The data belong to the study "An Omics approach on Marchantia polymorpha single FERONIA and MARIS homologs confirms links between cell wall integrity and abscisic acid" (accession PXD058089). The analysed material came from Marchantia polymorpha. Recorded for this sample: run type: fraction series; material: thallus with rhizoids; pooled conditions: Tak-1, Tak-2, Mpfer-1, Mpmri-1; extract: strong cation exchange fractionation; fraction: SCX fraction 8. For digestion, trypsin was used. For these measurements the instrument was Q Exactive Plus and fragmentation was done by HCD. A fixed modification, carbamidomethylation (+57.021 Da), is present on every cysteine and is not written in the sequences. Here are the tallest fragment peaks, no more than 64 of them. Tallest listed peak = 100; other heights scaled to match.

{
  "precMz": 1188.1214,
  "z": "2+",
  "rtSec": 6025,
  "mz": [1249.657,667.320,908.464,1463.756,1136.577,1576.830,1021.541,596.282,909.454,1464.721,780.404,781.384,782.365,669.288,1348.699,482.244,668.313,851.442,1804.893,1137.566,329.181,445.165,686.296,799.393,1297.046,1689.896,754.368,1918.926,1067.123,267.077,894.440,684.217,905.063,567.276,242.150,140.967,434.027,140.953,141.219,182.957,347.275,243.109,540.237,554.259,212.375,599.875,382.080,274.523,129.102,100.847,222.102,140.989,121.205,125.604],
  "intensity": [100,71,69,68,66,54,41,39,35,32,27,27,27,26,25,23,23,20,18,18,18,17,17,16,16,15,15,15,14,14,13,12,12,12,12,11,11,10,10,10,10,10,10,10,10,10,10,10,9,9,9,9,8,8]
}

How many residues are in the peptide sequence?
Residue count: 23.

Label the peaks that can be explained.
129.102  y1-H2O
242.150  b3
243.109  int(QN)
329.181  b4
445.165  int(SQND)
482.244  y4
554.259  b6-NH3
596.282  y5
667.320  y6
669.288  b7-NH3
780.404  y7
781.384  b8-H2O
782.365  b8-NH3
799.393  b8
851.442  y8
908.464  y9
1021.541  y10
1136.577  y11
1249.657  y12
1463.756  y14
1576.830  y15
1689.896  y16

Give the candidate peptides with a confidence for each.
AGLSQNDLLDVLDLGAIANGMFK (prob. 0.99)

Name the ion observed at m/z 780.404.
The m/z 780.404 peak is y7, meaning the last 7 residues (IANGMFK), charge 1+.